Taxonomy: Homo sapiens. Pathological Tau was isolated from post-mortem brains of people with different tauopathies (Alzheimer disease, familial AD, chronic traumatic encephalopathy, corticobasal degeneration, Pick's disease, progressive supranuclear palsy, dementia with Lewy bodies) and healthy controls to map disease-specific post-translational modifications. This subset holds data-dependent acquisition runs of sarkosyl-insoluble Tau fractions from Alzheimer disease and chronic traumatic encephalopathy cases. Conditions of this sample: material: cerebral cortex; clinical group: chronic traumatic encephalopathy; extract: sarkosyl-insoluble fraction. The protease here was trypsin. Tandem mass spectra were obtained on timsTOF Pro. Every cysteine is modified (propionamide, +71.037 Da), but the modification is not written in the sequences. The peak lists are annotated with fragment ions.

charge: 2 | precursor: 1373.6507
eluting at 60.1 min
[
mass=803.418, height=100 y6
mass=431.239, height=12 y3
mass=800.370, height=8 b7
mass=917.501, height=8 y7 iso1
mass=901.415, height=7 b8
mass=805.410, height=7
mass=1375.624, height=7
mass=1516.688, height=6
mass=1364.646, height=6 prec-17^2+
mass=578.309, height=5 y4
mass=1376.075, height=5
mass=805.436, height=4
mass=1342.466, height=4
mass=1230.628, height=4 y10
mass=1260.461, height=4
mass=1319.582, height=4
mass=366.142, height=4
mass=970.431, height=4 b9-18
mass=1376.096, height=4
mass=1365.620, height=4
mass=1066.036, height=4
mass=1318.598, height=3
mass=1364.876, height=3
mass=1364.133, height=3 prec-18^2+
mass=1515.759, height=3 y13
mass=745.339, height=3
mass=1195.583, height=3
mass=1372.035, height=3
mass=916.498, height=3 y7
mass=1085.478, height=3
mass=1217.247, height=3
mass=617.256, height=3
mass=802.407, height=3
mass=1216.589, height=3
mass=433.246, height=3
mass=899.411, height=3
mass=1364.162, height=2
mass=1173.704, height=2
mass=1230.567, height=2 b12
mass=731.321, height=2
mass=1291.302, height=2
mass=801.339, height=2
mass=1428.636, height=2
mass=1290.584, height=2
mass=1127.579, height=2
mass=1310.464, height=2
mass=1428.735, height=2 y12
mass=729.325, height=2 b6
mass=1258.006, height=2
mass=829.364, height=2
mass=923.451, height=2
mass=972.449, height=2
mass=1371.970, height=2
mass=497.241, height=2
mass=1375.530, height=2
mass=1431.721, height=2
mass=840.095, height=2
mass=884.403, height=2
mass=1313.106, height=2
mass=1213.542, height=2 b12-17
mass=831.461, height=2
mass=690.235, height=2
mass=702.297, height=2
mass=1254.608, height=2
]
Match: EVEEELATSGGQSPTGEQIPQFQQR selected as M+1
Posterior probability: 55%
Lower-ranked matches: EVEEELATSGGQ(deam)SPTGEQIPQFQQR, probability 35%
Protein match: Microtubule-actin cross-linking factor 1, isoforms 6/7 (MACF1, O94854); Protein positions: 1707-1731; Species: Homo sapiens; Measured neutral mass: 2745.287 Da (M+1 peak)